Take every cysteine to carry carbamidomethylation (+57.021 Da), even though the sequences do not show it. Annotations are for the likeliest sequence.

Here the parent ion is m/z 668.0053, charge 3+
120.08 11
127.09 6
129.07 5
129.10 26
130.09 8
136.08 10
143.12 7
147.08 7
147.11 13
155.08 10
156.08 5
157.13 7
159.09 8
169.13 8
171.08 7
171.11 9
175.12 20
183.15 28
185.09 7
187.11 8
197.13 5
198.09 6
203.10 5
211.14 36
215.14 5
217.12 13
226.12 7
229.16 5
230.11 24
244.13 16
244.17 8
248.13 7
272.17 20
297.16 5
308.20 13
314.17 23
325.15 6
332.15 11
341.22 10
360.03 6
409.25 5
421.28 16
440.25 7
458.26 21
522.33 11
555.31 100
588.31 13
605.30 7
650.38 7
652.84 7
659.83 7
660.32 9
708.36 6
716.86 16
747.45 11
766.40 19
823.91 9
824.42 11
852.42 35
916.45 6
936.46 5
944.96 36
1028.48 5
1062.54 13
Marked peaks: 175.12 is y1 +R, 588.31 is y10++, 652.84 is y11++ +E, 716.86 is y12++ +Q, 766.40 is y13++ +V, 823.91 is y14++ +D, 852.42 is y15++ +G, 916.45 is y16++ +Q, 944.96 is y17++ +G, 171.11 is b2 +IG, 143.12 is a2, 136.08 is immonium Y, 824.42 is y14++ isotope
Likeliest peptide: IGQGDVQEGTDRPLYPTR (98%)
Mods: none; Formula: C85H136N26O30; Calculated mass: 2000.9916 Da; Error: +1.2 ppm; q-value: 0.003; Observed mass: 2000.994 Da; Stretches of unproven order: G9-T17

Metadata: Taxonomy: Sporothrix sp. Protease for the digest: trypsin. The spectra come from Orbitrap Exploris 480, and fragmentation was by HCD.